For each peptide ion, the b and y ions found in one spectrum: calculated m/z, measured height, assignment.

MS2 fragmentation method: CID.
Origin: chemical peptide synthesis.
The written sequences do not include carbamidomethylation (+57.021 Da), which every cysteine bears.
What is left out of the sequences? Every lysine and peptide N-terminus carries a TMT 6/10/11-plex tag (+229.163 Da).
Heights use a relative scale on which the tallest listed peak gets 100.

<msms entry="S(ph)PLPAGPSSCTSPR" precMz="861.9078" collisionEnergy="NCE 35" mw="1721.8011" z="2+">
<mz_array>272.172 359.204 397.169 397.677 460.251 474.714 510.232 558.759 607.305 620.282 663.827 704.358 707.314 775.395 794.346 832.417 891.399 929.469 948.420 1019.457 1116.510 1229.594 1326.647 1364.612 1451.644 1548.697</mz_array>
<intensity_array>2 2 37 4 2 3 1 7 31 5 1 2 5 17 4 11 11 1 23 2 83 2 100 1 6 1</intensity_array>
<ion>"y2" "y3" "b1" "y7^2+" "y4" "y9^2+" "y10^2+" "y11^2+" "b3" "y5" "y13^2+" "b4" "y6" "b5" "y7" "b6" "y8" "b7" "y9" "y10" "y11" "y12" "y13" "b11" "b12" "b13"</ion>
</msms>

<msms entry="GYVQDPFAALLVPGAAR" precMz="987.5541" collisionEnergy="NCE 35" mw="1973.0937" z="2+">
<mz_array>450.255 471.267 543.327 549.323 570.336 649.367 677.382 683.420 713.396 792.409 796.504 867.541 938.578 1036.530 1085.647 1107.567 1178.604 1182.699 1291.688 1297.726 1404.772 1425.785 1503.841 1524.853 1687.917 1799.989</mz_array>
<intensity_array>7 16 1 7 5 1 8 3 1 90 4 5 3 2 1 4 5 100 5 8 9 7 17 4 1 2</intensity_array>
<ion>"b2" "y5" "y11^2+" "b3" "y6" "y13^2+" "b4" "y7" "y14^2+" "b5" "y8" "y9" "y10" "b7" "y11" "b8" "b9" "y12" "b10" "y13" "b11" "y14" "b12" "y15" "y16" "b16"</ion>
</msms>

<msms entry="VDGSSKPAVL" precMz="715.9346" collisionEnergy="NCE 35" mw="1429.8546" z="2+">
<mz_array>231.170 329.239 378.763 399.260 444.266 501.287 516.808 565.335 588.319 600.853 650.387 675.351 756.518 843.550 930.582 987.604 1032.609 1102.631 1200.699</mz_array>
<intensity_array>2 10 1 4 48 4 52 8 6 79 100 5 5 5 3 45 8 16 5</intensity_array>
<ion>"y2" "b1" "y5^2+" "y4" "b2" "b3" "b6^2+" "b7^2+" "b4" "b8^2+" "b9^2+" "b5" "y5" "y6" "y7" "y8" "b6" "y9" "b8"</ion>
</msms>

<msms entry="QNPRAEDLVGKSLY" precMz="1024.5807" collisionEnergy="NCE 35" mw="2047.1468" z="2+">
<mz_array>358.229 472.272 520.770 569.324 577.312 655.357 725.426 739.455 740.422 788.948 796.463 833.986 845.970 877.502 895.545 925.505 934.044 1008.629 1040.532 1123.656 1153.616 1252.685 1309.706 1323.736 1576.890 1690.932</mz_array>
<intensity_array>4 12 2 4 1 1 7 5 2 16 28 26 6 27 9 40 38 69 100 15 8 18 6 8 5 3</intensity_array>
<ion>"b1" "b2" "b7^2+" "b3" "b8^2+" "b10^2+" "b4" "y4" "y11^2+" "y12^2+" "b5" "b11^2+" "y13^2+" "b12^2+" "y6" "b6" "b13^2+" "y7" "b7" "y8" "b8" "b9" "b10" "y10" "y12" "y13"</ion>
</msms>

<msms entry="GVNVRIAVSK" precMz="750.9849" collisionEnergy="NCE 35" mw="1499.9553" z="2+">
<mz_array>287.192 373.752 376.276 378.240 386.260 451.803 463.308 470.301 500.303 501.337 519.835 558.359 562.376 563.351 599.371 607.893 633.413 746.497 755.473 868.557 902.598 939.594 1001.667 1038.662 1115.710 1125.694 1214.778</mz_array>
<intensity_array>13 3 100 5 23 5 51 8 28 26 10 21 36 28 18 15 44 10 13 10 15 21 18 38 21 44 5</intensity_array>
<ion>"b1" "y5^2+" "y1" "b5^2+" "b2" "y6^2+" "y2" "b7^2+" "b3" "y7^2+" "b8^2+" "y8^2+" "y3" "b9^2+" "b4" "y9^2+" "y4" "y5" "b5" "b6" "y6" "b7" "y7" "b8" "y8" "b9" "y9"</ion>
</msms>

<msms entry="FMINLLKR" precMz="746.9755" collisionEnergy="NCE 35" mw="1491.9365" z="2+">
<mz_array>377.239 436.798 508.279 532.377 558.860 621.363 645.461 659.920 735.406 758.545 848.490 872.588 961.574 985.672 1116.712 1318.832</mz_array>
<intensity_array>68 7 68 18 39 46 39 100 43 21 32 61 29 61 86 79</intensity_array>
<ion>"b1" "y5^2+" "b2" "y2" "y7^2+" "b3" "y3" "b7^2+" "b4" "y4" "b5" "y5" "b6" "y6" "y7" "b7"</ion>
</msms>

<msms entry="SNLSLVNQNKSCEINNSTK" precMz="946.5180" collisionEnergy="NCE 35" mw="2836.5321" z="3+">
<mz_array>317.202 376.276 431.245 477.323 517.788 544.329 564.355 631.361 641.319 678.398 744.445 778.962 792.441 819.948 822.478 843.514 876.969 902.493 905.525 957.557 967.014 998.020 1023.556 1034.568 1047.554 1080.578 1085.615 1104.096 1137.599 1147.612 1181.115 1194.599 1199.658 1204.154 1231.639 1261.176 1281.631 1556.916 1638.889 1752.931 1933.021</mz_array>
<intensity_array>10 31 20 12 2 22 22 36 3 30 54 60 64 29 51 61 44 48 46 19 52 100 35 15 53 61 18 43 29 76 15 24 15 13 29 36 45 2 3 2 1</intensity_array>
<ion>"b1" "y1" "b2" "y2" "y7^2+" "b3" "y3" "b4" "y9^2+" "y4" "b5" "b10^2+" "y5" "y10^2+" "b11^2+" "b6" "y11^2+" "b12^2+" "y6" "b7" "b13^2+" "y13^2+" "b14^2+" "y7" "y14^2+" "b15^2+" "b8" "y15^2+" "b16^2+" "y16^2+" "b17^2+" "y8" "b9" "y17^2+" "b18^2+" "y18^2+" "y9" "b10" "y10" "y11" "b13"</ion>
</msms>

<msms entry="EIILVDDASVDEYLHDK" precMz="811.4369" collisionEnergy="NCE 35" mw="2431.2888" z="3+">
<mz_array>314.684 359.213 371.226 376.276 452.758 472.297 491.303 517.279 574.793 585.381 624.327 628.362 667.843 698.465 703.362 741.446 760.875 797.533 818.389 867.923 904.509 912.560 924.465 971.504 981.007 1027.587 1029.017 1033.552 1037.549 1098.624 1148.578 1185.656 1247.647 1284.725 1334.679 1399.752 1405.716 1528.794 1691.858 1804.942</mz_array>
<intensity_array>33 14 11 100 10 26 52 16 15 45 19 95 14 56 38 59 21 75 7 12 32 27 22 25 27 29 48 15 16 22 21 12 10 4 5 12 3 8 4 7</intensity_array>
<ion>"y3^2+" "b1" "y4^2+" "y1" "y5^2+" "b2" "y2" "y6^2+" "y7^2+" "b3" "y8^2+" "y3" "y9^2+" "b4" "y10^2+" "y4" "y11^2+" "b5" "y12^2+" "y13^2+" "y5" "b6" "y14^2+" "b15^2+" "y15^2+" "b7" "b16^2+" "y6" "y16^2+" "b8" "y7" "b9" "y8" "b10" "y9" "b11" "y10" "b12" "b13" "b14"</ion>
</msms>